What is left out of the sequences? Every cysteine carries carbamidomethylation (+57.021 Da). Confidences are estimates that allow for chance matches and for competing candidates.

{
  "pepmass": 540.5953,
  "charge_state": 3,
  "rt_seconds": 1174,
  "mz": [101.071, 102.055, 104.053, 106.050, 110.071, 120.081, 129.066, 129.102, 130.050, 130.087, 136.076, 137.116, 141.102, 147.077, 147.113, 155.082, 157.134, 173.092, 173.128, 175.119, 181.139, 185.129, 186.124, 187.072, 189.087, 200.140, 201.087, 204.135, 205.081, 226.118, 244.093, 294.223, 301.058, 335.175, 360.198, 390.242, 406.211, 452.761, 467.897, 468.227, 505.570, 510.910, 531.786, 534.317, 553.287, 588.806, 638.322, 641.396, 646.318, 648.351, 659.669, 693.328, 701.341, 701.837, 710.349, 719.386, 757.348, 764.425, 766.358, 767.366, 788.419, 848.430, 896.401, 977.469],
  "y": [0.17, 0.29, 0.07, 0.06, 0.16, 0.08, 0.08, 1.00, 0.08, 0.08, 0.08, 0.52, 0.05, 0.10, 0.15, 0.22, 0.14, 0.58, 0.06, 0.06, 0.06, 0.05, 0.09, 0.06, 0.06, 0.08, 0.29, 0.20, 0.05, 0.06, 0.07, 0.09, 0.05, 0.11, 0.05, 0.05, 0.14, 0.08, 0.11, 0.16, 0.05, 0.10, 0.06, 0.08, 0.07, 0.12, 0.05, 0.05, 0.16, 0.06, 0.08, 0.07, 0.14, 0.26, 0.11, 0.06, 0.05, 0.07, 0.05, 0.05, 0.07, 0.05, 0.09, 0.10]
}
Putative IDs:
* AEQDAKEEANKAMGK: confident
Formula: C65H110N20O26S; Calculated mass: 1618.7621 Da; Precursor mass error: +1.2 ppm; Cleavages seen: 12 of 14; Protein match: Peptidyl-prolyl cis-trans isomerase FKBP5 (FKBP5, Q13451); Protein positions: 417-431; Organism: Homo sapiens; Order not fixed by the main ion series: A1-E2, N10-K11
Identified fragments:
101.071 → Imm-Q
102.055 → Imm-E
104.053 → Imm-M
129.102 → y1-H2O+
130.087 → y1-NH3+
147.113 → y1+
173.092 → a2+
186.124 → y2-H2O+
201.087 → b2+
204.135 → y2+
335.175 → y3+
360.198 → y7++
406.211 → y4+
553.287 → y10++
588.806 → y11++
646.318 → y12++
648.351 → y6+
701.341 → y13-H2O++
701.837 → y13-NH3++
710.349 → y13++
719.386 → y7+
766.358 → y14-NH3++
848.430 → y8+
977.469 → y9+

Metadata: The origin of the sample is Homo sapiens. Sample conditions: material: cell lysate; method: SILAC, Q Exactive; silac pair: MCF-10A vs MCF-7. Frag. method: HCD.